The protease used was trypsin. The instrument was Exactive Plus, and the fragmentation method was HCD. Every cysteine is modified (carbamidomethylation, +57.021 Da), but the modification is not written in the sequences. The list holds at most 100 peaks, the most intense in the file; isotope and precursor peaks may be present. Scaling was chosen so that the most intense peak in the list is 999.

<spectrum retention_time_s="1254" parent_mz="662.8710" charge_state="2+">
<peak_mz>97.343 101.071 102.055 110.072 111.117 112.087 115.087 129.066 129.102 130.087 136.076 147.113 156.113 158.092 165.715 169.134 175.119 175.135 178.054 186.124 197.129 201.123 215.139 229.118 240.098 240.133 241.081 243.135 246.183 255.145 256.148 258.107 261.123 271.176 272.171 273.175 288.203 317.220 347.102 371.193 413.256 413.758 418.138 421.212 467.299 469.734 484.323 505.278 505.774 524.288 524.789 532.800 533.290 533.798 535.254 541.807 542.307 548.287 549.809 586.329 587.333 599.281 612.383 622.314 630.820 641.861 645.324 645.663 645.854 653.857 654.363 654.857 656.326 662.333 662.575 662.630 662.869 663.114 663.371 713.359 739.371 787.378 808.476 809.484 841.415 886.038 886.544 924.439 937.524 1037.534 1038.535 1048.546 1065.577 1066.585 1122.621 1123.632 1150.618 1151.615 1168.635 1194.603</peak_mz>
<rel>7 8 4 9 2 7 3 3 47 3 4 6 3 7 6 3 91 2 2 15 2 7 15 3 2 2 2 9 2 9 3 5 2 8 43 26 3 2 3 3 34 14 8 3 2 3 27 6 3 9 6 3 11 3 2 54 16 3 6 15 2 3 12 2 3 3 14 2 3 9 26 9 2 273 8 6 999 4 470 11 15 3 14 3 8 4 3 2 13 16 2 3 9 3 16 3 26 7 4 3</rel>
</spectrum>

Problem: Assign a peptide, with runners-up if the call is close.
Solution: LEQEGRQPVIR
Est. probability: 0.99

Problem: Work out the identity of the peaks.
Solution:
immonium Q 101.071
immonium E 102.055
immonium R-NH3 112.087
y1-NH3 158.092
internal PV-CO 169.134
y1 175.119
internal PV 197.129
a2 215.139
internal EQ-H2O 240.098
b2 243.135
internal EQ 258.107
y2-NH3 271.176
y2 288.203
b3 371.193
y7^2 413.256
y7^2+i 413.758
b7^2 421.212
y4-NH3 467.299
b8^2 469.734
y4 484.323
y9-H2O^2 532.800
y9-NH3^2 533.290
y9^2 541.807
y9^2+i 542.307
y5 612.383
p-NH3^2 654.363
p^2 662.869
p^2+i 663.371
b6 713.359
y7-NH3 808.476
y7-NH3+i 809.484
b7 841.415
y8-NH3 937.524
b9 1037.534
b9+i 1038.535
y9-NH3 1065.577
y9-NH3+i 1066.585
a10 1122.621
a10+i 1123.632
b10 1150.618
b10+i 1151.615

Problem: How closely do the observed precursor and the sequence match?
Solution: Using the theoretical m/z of 662.8702, one obtains an error of +1.2 ppm.

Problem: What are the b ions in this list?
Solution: b2, b3, b6, b7, b8, b9 and b10.